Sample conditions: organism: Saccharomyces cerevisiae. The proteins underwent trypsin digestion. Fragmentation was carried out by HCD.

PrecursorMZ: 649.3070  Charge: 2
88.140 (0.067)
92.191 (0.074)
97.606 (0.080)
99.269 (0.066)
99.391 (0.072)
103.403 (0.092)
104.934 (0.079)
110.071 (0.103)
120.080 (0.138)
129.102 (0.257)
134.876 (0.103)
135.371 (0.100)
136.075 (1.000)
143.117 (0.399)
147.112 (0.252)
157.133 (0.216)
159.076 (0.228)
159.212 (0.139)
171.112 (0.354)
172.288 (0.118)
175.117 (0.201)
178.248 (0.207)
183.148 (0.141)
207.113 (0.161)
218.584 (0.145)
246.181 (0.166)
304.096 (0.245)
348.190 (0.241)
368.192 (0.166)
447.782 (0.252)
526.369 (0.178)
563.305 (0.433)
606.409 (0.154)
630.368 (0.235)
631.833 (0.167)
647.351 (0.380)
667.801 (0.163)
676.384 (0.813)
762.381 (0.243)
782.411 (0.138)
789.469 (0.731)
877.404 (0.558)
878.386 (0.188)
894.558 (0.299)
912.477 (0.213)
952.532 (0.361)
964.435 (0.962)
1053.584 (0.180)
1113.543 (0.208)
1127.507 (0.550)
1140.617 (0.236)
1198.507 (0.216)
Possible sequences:
1. VAYSN[Deamidated]DWINSK [confident, 99%]
Modified residues: deamidation on N5 | Formula: C58H84N14O20 | Bonds covered: 7 of 10 | Precursor neutral mass: 1296.599 Da | Stretches of unproven order: V1-A2, W7-I8, N9-S10
Annotated peaks: y(1)-H2O 129.102, immonium Y 136.075, a(2) 143.117, y(1) 147.112, b(2) 171.112, y(3) 348.190, y(5) 647.351, y(6) 762.381, y(7) 877.404, y(8) 964.435, y(9) 1127.507